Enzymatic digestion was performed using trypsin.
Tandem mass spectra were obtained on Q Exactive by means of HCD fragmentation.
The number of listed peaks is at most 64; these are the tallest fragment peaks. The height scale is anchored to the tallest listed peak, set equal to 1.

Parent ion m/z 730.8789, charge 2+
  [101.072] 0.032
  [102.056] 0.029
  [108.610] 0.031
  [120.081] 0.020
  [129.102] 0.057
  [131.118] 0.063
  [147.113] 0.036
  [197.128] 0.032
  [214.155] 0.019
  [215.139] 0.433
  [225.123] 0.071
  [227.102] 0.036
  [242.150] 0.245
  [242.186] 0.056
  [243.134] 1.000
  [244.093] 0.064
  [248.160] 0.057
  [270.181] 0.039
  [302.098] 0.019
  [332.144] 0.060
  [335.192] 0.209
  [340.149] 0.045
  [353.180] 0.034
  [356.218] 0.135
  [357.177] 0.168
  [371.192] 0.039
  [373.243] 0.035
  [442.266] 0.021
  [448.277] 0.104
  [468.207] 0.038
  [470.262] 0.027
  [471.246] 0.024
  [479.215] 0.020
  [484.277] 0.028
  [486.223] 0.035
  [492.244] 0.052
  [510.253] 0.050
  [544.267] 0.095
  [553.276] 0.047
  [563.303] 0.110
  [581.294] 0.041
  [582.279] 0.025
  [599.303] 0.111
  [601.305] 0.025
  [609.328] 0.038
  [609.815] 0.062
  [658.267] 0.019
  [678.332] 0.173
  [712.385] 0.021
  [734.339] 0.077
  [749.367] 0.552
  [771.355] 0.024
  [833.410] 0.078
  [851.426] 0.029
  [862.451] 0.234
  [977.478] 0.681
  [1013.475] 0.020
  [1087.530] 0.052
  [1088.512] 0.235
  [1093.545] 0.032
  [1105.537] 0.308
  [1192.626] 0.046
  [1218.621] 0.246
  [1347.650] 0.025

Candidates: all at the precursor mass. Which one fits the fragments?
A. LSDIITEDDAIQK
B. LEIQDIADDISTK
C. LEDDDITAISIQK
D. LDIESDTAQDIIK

B

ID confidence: 99%
Peak labels:
101.072	immonium Q
102.056	immonium E
129.102	y1-H2O
147.113	y1
214.155	int(IQ-CO)
215.139	a2
225.123	b2-H2O
242.150	int(IQ)
243.134	b2
244.093	int(QD)
248.160	y2
302.098	int(ADD)
335.192	y3
353.180	int(EIQ-H2O)
356.218	b3
357.177	int(IQD)
371.192	int(EIQ)
448.277	y4
470.262	int(IQDI)
484.277	b4
486.223	int(EIQD)
544.267	y10-H2O^2+
553.276	y10^2+
563.303	y5
581.294	b5-H2O
582.279	b5-NH3
599.303	b5
601.305	y11-NH3^2+
609.815	y11^2+
678.332	y6
712.385	b6
749.367	y7
862.451	y8
977.478	y9
1013.475	b9
1087.530	y10-H2O
1088.512	y10-NH3
1105.537	y10
1218.621	y11